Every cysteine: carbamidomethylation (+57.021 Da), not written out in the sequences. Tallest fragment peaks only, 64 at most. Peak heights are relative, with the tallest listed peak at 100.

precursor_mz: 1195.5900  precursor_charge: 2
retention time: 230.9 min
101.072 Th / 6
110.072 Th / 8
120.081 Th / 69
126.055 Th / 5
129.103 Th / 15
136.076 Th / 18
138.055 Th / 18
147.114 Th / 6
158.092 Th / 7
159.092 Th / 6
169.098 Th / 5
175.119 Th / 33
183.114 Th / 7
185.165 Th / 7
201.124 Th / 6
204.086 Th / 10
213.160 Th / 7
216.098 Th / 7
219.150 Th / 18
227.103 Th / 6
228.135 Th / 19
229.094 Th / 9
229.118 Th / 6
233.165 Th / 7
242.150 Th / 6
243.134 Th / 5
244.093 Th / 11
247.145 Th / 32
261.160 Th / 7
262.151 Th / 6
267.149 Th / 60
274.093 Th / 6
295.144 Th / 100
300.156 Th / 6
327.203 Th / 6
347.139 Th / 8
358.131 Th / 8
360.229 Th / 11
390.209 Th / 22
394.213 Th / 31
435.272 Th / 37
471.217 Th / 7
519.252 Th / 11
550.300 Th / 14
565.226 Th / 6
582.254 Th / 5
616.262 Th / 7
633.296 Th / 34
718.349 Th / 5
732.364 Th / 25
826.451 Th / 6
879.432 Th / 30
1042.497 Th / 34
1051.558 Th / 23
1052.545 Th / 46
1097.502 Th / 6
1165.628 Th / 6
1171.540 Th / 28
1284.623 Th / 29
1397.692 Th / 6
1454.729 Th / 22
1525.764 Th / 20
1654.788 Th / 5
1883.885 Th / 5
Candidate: FFVLN(+0.98)NEAGLLEYFVNEQSR
Assignment confidence: tentative, 50%
Next best: FFVLNN(+0.98)EAGLLEYFVNEQSR, tentative, 45%
Organism: Homo sapiens
Measured neutral mass: 2389.165 Da
Peak annotations (top candidate): y1 (175.12), y2 (262.15), y3 (390.21), y4 (519.25), y5 (633.30), y6 (732.36), y7 (879.43), y8 (1042.50), y9 (1171.54), y10 (1284.62), y12 (1454.73), y13 (1525.76), y16 (1883.89), b2 (295.14), b3 (394.21), y1-NH3 (158.09), b6-H2O (718.35), a2 (267.15), internal VL-CO (185.17), internal LN(+0.98)-CO (201.12), internal VL (213.16), internal QS (216.10), internal FV-CO (219.15), internal LN(+0.98) (229.12), internal AGL (242.15), internal LE (243.13), internal NE (244.09), internal FV (247.15), internal FVL (360.23), internal VNEQ (471.22), imm. Q (101.07), imm. F (120.08), imm. Y (136.08)

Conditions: The analysed material came from Homo sapiens. The sample: strain: ZR-75-1; material: cultured breast cancer cells; health: breast carcinoma cell line; method: label-free LC-MS/MS, Q Exactive. Peptides were produced with trypsin as the protease. Fragmentation technique: HCD.